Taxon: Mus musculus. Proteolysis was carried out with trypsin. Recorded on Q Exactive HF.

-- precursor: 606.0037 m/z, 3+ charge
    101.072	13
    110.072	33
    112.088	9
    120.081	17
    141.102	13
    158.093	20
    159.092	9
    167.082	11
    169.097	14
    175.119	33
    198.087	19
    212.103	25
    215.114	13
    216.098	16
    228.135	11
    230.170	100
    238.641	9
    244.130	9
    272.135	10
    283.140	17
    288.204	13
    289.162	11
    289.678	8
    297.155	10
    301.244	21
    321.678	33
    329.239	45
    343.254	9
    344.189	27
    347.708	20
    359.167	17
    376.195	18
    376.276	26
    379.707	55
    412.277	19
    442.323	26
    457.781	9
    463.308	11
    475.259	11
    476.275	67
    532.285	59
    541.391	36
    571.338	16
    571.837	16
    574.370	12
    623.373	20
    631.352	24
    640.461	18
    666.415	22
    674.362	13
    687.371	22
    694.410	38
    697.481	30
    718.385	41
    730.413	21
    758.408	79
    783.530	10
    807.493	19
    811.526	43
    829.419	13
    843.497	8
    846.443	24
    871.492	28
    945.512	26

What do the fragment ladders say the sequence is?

The precursor sits at m/z 606.0037 with charge 3+, so the neutral mass is 1814.989 Da.

With water plus a proton (19.018) as the starting point, the y ladder from the C-terminus reads:
y1 175.119: +156.101 = R
y ion 289.162: +114.043 = maybe N, or G + G
y ion 376.195: +87.033 = S
y ion 475.259: +99.064 = V
y ion 532.285: +57.026 = G
y ion 631.352: +99.067 = V
y ion 718.385: +87.033 = S
y ion 846.443: +128.058 = Q
y ion 945.512: +99.069 = V
What remains between the final y ion and the whole peptide (MH+)? 870.48 = an unassigned stretch

The b ladder begins at 1.007 (a proton) and is read from the N-terminus:
b1 329.239: +328.232 = V with the terminal +229.16
b2 476.275: +147.036 = M(+15.99)
b4 687.371: +211.096 = possibly N + P (order not shown)
b5 758.408: +71.037 = A
b6 871.492: +113.084 = L/I

These steps get as far as [TMT6plex]-VM[Oxidation](211.096 Da)ALVQSVGVS(114.043 Da)R, leaving the gaps open. I and L are not distinguished.

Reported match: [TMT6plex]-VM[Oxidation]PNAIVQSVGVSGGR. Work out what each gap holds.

211.096: PN, 211.096 by calculation
114.043: GG, 114.043 by calculation
The whole peptide comes to 1814.988 Da, against 1814.989 measured.

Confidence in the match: 0.99
Peak labels:
- 230.170: cleaved tag
- 758.408: b5
- 476.275: b2
- 532.285: y6
- 329.239: b1
- 718.385: y8
- 694.410: b5-CH4SO
- 175.119: y1
- 871.492: b6
- 945.512: y10
- 846.443: y9
- 631.352: y7
- 687.371: b4
- 301.244: a1
- 730.413: a5
- 158.093: y1-NH3
- 623.373: b4-CH4SO
- 412.277: b2-CH4SO
- 807.493: b6-CH4SO
- 376.195: y4
- 359.167: y4-NH3
- 283.140: internal PNA
- 215.114: y2-NH3
- 829.419: y9-NH3
- 101.072: imm Q
- 475.259: y5
- 289.162: y3
- 272.135: y3-NH3
- 244.130: internal SVG
- 112.088: imm R-NH3
- 843.497: a6